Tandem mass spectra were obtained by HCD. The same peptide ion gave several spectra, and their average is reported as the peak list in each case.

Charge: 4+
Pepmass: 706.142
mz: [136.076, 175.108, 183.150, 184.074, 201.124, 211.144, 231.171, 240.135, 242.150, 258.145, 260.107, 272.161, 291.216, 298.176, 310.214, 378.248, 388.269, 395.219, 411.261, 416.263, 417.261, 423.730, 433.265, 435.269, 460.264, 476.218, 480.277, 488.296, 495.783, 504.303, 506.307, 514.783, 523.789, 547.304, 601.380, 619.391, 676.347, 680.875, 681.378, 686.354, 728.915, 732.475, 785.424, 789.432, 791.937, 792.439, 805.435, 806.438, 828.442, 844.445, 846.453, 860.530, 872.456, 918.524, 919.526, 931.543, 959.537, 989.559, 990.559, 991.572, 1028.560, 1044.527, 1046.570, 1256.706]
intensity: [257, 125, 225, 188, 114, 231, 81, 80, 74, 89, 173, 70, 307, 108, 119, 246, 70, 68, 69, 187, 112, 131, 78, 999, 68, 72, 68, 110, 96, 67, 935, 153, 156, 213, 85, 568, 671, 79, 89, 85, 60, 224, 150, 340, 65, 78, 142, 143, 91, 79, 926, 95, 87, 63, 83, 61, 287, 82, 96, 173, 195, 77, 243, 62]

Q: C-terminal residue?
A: Lysine [K].

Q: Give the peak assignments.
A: y1 +K[iTRAQ4plex] 291.22, y2 +S 378.25, y3 +G 435.27, y4 +A 506.31, y5 +L 619.39, y6 +L 732.48, y7 +Q 860.53, y8 +M 991.57, b3 +[iTRAQ4plex]-GTL 416.26, b4 +M 547.30, b5 +E 676.35, b6 +L 789.43, b7 +G 846.45, b8 +I 959.54, b9 +S 1046.57, b11 +PI 1256.71, y3-H2O 417.26, y4-H2O 488.30, y5-H2O 601.38, b7-H2O 828.44, b9-H2O 1028.56, a3 388.27, a8 931.54, internal PI-CO 183.15, internal IS 201.12, internal PI 211.14, internal GIS-H2O 240.14, internal QL 242.15, internal GIS 258.15, internal MQ 260.11, internal ISP 298.18, internal PIV 310.21, internal ISPI 411.26

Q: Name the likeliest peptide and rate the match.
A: [iTRAQ4plex]-GTLMELGISPIVTSGMVMQLLAGSK[iTRAQ4plex]
Confidence in the match: 99%

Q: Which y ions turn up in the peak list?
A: y1, y2, y3, y4, y5, y6, y7 and y8.

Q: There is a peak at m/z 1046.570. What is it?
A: The annotation at m/z 1046.570 is b9, which stands for the first 9 residues (GTLMELGIS), charge 1+.

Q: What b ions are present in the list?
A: b3, b4, b5, b6, b7, b8, b9 and b11.